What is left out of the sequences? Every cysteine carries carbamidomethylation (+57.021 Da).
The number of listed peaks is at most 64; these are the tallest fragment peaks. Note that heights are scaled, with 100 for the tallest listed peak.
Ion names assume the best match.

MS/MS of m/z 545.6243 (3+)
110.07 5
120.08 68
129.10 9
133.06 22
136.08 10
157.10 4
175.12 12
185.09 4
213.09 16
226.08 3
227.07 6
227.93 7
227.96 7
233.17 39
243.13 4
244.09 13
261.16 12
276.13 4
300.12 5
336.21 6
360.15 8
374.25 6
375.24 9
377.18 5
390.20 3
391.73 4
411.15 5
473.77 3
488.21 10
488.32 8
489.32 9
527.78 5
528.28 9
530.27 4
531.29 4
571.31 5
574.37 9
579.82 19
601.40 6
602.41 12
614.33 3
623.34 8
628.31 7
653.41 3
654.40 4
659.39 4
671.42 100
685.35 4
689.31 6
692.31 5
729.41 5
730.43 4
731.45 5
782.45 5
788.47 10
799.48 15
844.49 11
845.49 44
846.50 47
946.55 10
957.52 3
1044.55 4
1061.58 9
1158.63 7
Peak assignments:
ion	m/z
imm(F)	120.08
int(SP-CO)	157.10
y1	175.12
int(SP)	185.09
int(PD)	213.09
a2	233.17
int(LE)	243.13
b2	261.16
int(FQ)	276.13
int(SPD)	300.12
y6++	336.21
int(PDF)	360.15
y3	374.25
b3	390.20
y7-NH3++	391.73
y8++	473.77
int(PDFQ)	488.21
y9++	531.29
y10-NH3++	571.31
y5	574.37
y10++	579.82
y11-H2O++	614.33
y11++	623.34
y6-H2O	653.41
y6-NH3	654.40
y6	671.42
b6	689.31
y7-NH3	782.45
y7	799.48
y8	946.55
y9-NH3	1044.55
y9	1061.58
y10	1158.63
Top candidate: FLESPDFQPSIAKR (very strong, 99%)
Molecular formula: C75H115N19O22 | Bonds covered: 10 of 13

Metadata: The study's record names Mus musculus and Heterocephalus glaber. The sample: extract: in-gel tryptic digest. For digestion, trypsin was used. These are HCD spectra acquired on Orbitrap Exploris 480.